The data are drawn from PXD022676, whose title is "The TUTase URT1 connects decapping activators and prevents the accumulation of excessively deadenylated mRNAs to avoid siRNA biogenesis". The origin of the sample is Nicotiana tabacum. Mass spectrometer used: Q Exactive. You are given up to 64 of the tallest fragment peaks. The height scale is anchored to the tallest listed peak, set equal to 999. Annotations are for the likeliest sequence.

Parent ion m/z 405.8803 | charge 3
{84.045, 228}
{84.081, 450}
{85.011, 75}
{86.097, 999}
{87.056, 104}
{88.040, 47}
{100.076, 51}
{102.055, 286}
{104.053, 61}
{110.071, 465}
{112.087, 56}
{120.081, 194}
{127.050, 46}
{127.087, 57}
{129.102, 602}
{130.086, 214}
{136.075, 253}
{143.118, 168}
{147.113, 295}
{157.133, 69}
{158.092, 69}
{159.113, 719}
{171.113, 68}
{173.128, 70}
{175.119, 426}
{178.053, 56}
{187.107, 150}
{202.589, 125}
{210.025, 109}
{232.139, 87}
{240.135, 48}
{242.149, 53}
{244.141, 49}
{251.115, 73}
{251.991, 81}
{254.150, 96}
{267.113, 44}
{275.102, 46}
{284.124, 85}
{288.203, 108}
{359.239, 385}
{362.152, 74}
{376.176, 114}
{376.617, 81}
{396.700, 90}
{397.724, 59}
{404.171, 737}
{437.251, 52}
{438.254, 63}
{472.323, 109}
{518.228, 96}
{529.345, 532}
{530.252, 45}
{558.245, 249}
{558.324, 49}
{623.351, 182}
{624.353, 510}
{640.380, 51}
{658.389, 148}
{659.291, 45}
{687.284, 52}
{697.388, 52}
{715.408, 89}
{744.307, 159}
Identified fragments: 175.119 is y1; 288.203 is y2; 359.239 is y3; 472.323 is y4; 529.345 is y5; 658.389 is y6; 715.408 is y7; 244.141 is b2; 404.171 is b3; 202.589 is b3++; 251.115 is b4++; 558.245 is b5; 687.284 is b6; 744.307 is b7; 158.092 is y1-NH3; 640.380 is y6-H2O; 376.176 is a3; 530.252 is a5; 659.291 is a6; 143.118 is int(GL-CO); 171.113 is int(GL); 242.149 is int(GLA); 284.124 is int(PGE); 84.045 is imm. E-H2O; 86.097 is imm. L/I; 102.055 is imm. E; 112.087 is imm. R-NH3
Best match: RSC(+57.02)PGEGLAIR
Estimated confidence: very high, 99%
Runners-up: none
Calculated mass: 1214.6190 Da
Precursor error: +0.1 ppm
Backbone bonds with an ion: 9 of 10